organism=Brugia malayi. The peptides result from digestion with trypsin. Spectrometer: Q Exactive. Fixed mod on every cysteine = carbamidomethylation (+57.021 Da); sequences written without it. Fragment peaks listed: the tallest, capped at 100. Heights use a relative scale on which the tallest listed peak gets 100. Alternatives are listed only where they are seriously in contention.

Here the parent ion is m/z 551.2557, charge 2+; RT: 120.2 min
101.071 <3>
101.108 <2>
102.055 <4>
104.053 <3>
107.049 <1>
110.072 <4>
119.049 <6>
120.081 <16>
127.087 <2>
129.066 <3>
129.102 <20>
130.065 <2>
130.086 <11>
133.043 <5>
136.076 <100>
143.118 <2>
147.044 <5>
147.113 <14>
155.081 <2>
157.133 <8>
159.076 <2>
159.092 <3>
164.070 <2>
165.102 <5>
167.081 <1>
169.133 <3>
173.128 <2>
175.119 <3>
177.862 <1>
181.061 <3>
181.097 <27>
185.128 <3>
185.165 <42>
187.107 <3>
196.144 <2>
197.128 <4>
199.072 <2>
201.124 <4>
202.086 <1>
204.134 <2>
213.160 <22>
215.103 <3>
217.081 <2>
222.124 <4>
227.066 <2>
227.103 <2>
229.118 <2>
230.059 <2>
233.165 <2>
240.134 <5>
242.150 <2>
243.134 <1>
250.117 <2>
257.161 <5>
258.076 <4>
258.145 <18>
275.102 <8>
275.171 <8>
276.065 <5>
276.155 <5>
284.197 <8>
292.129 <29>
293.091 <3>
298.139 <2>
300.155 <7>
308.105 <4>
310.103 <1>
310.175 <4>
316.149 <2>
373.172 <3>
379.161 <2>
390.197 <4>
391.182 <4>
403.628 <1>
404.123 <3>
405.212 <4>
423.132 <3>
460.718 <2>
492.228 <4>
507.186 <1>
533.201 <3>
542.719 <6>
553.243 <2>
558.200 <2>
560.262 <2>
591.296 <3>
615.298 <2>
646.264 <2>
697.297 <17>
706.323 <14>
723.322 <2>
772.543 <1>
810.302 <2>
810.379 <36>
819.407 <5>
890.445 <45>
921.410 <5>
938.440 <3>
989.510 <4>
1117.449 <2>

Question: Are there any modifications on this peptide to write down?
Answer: Negative.

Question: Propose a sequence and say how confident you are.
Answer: YQIFCDQK (confidence 0.99)

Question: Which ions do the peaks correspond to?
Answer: 101.071: immonium Q, 101.108: immonium K, 120.081: immonium F, 129.102: y(1)-18, 130.086: y(1)-17, 133.043: immonium C(cam), 136.076: immonium Y, 147.113: y(1), 242.150: QI internal, 257.161: y(2)-18, 258.145: y(2)-17, 275.102: b(2)-17, 275.171: y(2), 276.065: CD internal, 292.129: b(2), 308.105: FC internal, 373.172: y(3)-17, 390.197: y(3), 404.123: CDQ internal, 405.212: b(3), 423.132: FCD internal, 460.718: y(7)-18(2+), 533.201: y(4)-17, 697.297: y(5), 810.379: y(6), 921.410: y(7)-17, 938.440: y(7)
Apparently also in the isolation window: LVAIDVTDEK [z=2] - 213.160: b(2), 276.155: y(2), 284.197: b(3), 391.182: y(3), 492.228: y(4), 591.296: y(5), 706.323: y(6), 819.407: y(7), 890.445: y(8), 989.510: y(9)